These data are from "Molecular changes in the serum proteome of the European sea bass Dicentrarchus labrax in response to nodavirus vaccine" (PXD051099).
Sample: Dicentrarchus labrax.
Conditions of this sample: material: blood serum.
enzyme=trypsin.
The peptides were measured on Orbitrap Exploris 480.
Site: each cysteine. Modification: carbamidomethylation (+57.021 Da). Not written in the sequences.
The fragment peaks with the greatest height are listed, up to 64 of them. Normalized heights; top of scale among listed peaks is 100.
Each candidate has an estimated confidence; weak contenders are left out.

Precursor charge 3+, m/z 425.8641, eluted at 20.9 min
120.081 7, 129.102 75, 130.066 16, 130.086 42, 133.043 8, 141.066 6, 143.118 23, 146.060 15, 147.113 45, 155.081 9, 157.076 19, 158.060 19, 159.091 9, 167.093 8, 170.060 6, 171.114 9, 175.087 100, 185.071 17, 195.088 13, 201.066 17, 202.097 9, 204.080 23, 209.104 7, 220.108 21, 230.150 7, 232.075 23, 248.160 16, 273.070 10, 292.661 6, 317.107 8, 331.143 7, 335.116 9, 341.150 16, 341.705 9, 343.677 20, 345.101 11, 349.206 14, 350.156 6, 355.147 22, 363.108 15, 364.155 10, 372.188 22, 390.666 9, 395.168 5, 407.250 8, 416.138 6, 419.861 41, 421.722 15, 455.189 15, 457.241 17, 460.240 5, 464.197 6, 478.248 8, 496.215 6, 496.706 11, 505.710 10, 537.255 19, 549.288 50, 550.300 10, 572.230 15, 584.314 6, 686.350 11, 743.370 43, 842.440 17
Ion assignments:
y1 +K: 147.113
y2 +T: 248.160
y3 +T: 349.206
y4 +E: 478.248
y5 +A: 549.288
y6 +H: 686.350
y6^2+: 343.677
y7 +G: 743.370
y7^2+: 372.188
y8 +V: 842.440
y8^2+: 421.722
y9^2+ +A: 457.241
y10^2+ +C: 537.255
b2 +W(ox)C: 363.108
b6^2+: 364.155
b8^2+ +AE: 464.197
y1-H2O: 129.102
y1-NH3: 130.086
y2-H2O: 230.150
y4-H2O: 460.240
b2-H2O: 345.101
b3-H2O: 416.138
b5-H2O: 572.230
b6-H2O^2+: 355.147
b7-H2O^2+: 390.666
b8-H2O^2+: 455.189
b9-H2O^2+: 505.710
a1: 175.087
a2: 335.116
precursor-H2O^3+: 419.861
int(AV-CO): 143.118
int(GH-CO): 167.093
int(AV): 171.114
int(GH): 195.088
int(CA-CO): 204.080
int(HA): 209.104
int(CA): 232.075
int(CAV): 331.143
int(GHAE): 395.168
immonium C(cam): 133.043
immonium W: 159.091
Top candidate: W(ox)CAVGHAETTK (probable, 90%)
Modifications: oxidation on W1 | Molecular formula: C54H82N16O18S | Calculated mass: 1274.5714 Da | Precursor mass error: -0.7 ppm | Explained intensity: 76% | Bonds covered: 10 of 10 | Order taken from the database: none